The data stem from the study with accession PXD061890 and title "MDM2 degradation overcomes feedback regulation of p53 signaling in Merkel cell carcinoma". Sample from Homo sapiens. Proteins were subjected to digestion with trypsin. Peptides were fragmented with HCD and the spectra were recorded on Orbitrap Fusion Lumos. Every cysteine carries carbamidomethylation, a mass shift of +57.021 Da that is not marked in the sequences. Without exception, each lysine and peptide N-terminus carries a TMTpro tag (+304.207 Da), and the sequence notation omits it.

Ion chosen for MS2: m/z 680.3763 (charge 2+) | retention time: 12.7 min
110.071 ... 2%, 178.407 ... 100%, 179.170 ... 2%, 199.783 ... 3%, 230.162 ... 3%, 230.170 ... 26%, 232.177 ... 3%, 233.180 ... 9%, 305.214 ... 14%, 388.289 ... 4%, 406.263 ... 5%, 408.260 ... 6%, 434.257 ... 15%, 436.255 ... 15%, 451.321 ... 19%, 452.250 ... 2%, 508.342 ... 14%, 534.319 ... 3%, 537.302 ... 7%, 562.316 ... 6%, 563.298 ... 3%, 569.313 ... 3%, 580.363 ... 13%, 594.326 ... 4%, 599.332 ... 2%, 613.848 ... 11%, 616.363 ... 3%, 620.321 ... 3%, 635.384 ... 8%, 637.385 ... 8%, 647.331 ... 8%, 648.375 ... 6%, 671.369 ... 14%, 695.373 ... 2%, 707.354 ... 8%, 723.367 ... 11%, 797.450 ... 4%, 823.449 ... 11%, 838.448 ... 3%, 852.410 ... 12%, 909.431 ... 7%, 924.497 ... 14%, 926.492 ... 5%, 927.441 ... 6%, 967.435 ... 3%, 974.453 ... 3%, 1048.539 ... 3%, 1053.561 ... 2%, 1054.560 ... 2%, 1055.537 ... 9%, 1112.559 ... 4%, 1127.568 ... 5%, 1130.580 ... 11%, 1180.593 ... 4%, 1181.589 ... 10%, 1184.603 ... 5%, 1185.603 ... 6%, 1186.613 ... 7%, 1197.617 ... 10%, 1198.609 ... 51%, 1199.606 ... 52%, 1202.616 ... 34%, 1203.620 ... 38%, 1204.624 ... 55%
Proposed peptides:
1. MTGEEGK (99%)
Theoretical neutral mass: 1358.7361 Da
Error: +1.4 ppm
Share of listed intensity explained: 21%
Bonds covered: 6 of 6
Species: Homo sapiens
Neutral mass: 1358.738 Da
Residues the ladder does not order: none
Fragment assignments: {"305.214": "cleaved tag", "408.260": "a(1)", "436.255": "b(1)", "451.321": "y(1)", "508.342": "y(2)", "537.302": "b(2)", "594.326": "b(3)", "637.385": "y(3)", "671.369": "p-H2O²⁺", "695.373": "a(4)", "723.367": "b(4)", "823.449": "y(5)", "852.410": "b(5)", "909.431": "b(6)", "924.497": "y(6)"}